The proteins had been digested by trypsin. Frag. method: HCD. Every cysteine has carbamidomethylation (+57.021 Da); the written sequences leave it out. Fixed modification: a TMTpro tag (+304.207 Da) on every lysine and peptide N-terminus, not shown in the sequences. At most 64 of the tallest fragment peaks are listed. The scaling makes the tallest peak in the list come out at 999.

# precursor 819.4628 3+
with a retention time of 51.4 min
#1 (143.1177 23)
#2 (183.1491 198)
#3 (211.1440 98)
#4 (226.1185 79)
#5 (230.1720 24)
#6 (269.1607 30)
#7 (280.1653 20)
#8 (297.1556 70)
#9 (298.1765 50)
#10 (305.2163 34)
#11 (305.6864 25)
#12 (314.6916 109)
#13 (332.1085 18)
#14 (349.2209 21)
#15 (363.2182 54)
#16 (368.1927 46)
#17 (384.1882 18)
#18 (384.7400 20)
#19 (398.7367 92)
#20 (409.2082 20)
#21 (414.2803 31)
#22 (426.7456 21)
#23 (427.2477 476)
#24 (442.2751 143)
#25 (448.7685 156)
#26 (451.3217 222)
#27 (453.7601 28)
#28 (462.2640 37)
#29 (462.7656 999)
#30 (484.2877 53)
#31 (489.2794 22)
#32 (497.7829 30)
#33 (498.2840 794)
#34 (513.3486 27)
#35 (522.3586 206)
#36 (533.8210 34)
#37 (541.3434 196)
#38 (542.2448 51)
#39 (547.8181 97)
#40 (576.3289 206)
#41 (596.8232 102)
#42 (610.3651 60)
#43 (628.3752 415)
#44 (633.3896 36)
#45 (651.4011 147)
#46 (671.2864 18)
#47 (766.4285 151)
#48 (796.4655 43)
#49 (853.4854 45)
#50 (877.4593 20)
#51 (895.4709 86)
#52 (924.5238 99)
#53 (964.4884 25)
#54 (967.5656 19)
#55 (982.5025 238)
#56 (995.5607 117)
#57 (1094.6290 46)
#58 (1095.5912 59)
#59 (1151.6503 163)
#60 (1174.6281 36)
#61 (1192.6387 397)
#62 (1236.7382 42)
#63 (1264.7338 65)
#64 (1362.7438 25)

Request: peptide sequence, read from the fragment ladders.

At charge 3+, a precursor m/z of 819.4628 gives a neutral mass of 2455.367 Da.

The y ions, taken from the C-terminus, build up from water plus a proton (19.018):
y1 451.3217: +432.3039 = K(+304.21)
y2 522.3586: +71.0369 = A
y3 651.4011: +129.0425 = E
y4 766.4285: +115.0274 = D
y5 895.4709: +129.0424 = E
y6 982.5025: +87.0316 = S
y7 1095.5912: +113.0887 = L/I
y8 1192.6387: +97.0475 = P
y10 1362.7438: +170.1051 = possibly A + V, or G + L/I (order not shown)
From: last y ion; to: whole peptide (MH+); difference: 1093.63 = a gap that this step does not resolve

b series, read from the N-terminus, beginning at a proton (1.007):
b1 442.2751: +441.2678 = H with the terminal +304.21
b2 541.3434: +99.0683 = V
b3 628.3752: +87.0318 = S
b5 796.4655: +168.0903 = possibly A + P (order not shown)
b6 853.4854: +57.0199 = G
b7 924.5238: +71.0384 = A
b8 995.5607: +71.0369 = A
b9 1094.6290: +99.0683 = V
b10 1151.6503: +57.0213 = G
b11 1264.7338: +113.0835 = L/I

These singly charged ions give only part of the sequence: HVS[168.0903 Da]GAAVGLPLSEDEAK. Read L as L or I.

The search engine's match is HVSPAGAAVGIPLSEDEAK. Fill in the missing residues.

168.0903 = PA (calculated 168.090)
Total: 2455.357 Da calculated, 2455.367 Da from the precursor.

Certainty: confident, 99%
Explained peaks: 183.1491 [int IP-CO]; 211.1440 [int IP]; 226.1185 [int PAG]; 280.1653 [int PLS-H2O]; 297.1556 [int PAGA]; 298.1765 [int PLS]; 305.2163 [tag ion]; 305.6864 [b3-H2O 2+]; 314.6916 [b3 2+]; 332.1085 [int SED]; 363.2182 [b4 2+]; 368.1927 [int PAGAA]; 398.7367 [b5 2+]; 414.2803 [a1]; 427.2477 [b6 2+]; 442.2751 [b1]; 451.3217 [y1]; 453.7601 [b7-H2O 2+]; 462.7656 [b7 2+]; 489.2794 [b8-H2O 2+]; 498.2840 [b8 2+]; 513.3486 [a2]; 522.3586 [y2]; 541.3434 [b2]; 542.2448 [int PLSED]; 547.8181 [b9 2+]; 576.3289 [b10 2+]; 596.8232 [y8 2+]; 610.3651 [b3-H2O]; 628.3752 [b3]; 633.3896 [y3-H2O]; 651.4011 [y3]; 671.2864 [int PLSEDE]; 766.4285 [y4]; 796.4655 [b5]; 853.4854 [b6]; 877.4593 [y5-H2O]; 895.4709 [y5]; 924.5238 [b7]; 964.4884 [y6-H2O]; 967.5656 [a8]; 982.5025 [y6]; 995.5607 [b8]; 1094.6290 [b9]; 1095.5912 [y7]; 1151.6503 [b10]; 1174.6281 [y8-H2O]; 1192.6387 [y8]; 1236.7382 [a11]; 1264.7338 [b11]; 1362.7438 [y10]